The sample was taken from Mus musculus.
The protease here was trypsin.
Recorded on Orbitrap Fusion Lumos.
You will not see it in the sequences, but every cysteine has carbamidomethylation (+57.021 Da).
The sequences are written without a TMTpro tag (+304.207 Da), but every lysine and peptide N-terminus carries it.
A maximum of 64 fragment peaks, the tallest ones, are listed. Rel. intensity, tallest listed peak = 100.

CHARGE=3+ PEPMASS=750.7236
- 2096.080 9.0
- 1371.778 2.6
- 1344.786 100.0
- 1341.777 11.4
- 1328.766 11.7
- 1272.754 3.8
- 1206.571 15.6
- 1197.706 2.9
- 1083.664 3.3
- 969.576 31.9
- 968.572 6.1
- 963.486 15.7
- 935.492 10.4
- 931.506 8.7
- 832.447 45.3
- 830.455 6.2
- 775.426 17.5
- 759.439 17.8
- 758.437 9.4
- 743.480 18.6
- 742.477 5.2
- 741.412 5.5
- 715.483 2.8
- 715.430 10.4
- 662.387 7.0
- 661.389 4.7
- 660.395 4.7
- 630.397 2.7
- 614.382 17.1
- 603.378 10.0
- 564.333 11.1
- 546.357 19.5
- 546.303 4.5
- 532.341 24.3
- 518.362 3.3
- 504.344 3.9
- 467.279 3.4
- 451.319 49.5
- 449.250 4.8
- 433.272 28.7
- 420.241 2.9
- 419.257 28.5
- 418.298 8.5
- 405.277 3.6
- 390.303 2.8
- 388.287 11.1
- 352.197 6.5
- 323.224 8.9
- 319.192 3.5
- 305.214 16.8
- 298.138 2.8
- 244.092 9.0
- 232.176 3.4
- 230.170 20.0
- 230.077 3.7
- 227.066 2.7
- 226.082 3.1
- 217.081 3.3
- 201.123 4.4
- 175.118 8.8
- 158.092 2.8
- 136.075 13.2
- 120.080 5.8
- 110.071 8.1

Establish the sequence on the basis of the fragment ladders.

The 3+ precursor ion, m/z 750.7236, has neutral mass 2249.149 Da.

y ladder as read from the C-terminus, with water plus a proton (19.018) as the base:
y1 451.319: +432.301 = K(+304.21)
y2 614.382: +163.063 = Y
y3 715.430: +101.048 = T
y4 830.455: +115.025 = D
y5 931.506: +101.051 = T
From the last y ion up to MH+: 1318.65 = an unread stretch

b-ion series, N-terminus onward, starting at 1.007 (a proton):
b1 433.272: +432.265 = Q with the terminal +304.21
b2 546.357: +113.085 = L/I
b3 603.378: +57.021 = G
b4 660.395: +57.017 = G
b5 775.426: +115.031 = D
b6 832.447: +57.021 = G
b7 963.486: +131.039 = M
b9 1206.571: +243.085 = a gap that fits D + Q, or E + N, or G + W (order open)

b 1206.571 plus y 931.506 differs from the neutral mass plus two protons by 113.09 = L/I

The steps fix QLGGDGM<gap 243.085>LTDTYK, where a mass stands for residues that they leave open. I and L are not distinguished.

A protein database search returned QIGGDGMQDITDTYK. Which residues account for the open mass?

243.085 = QD (calculated 243.086)
Total: 2249.149 Da calculated, 2249.149 Da from the precursor.

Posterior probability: 99%
Fragment annotation: 451.319 is y1 | 832.447 is b6 | 433.272 is b1 | 546.357 is b2 | 775.426 is b5 | 614.382 is y2 | 305.214 is intact tag | 963.486 is b7 | 1206.571 is b9 | 136.075 is imm(Y) | 935.492 is a7 | 715.430 is y3 | 603.378 is b3 | 931.506 is y5 | 830.455 is y4 | 660.395 is b4 | 230.077 is internal GGD | 405.277 is a1 | 518.362 is a2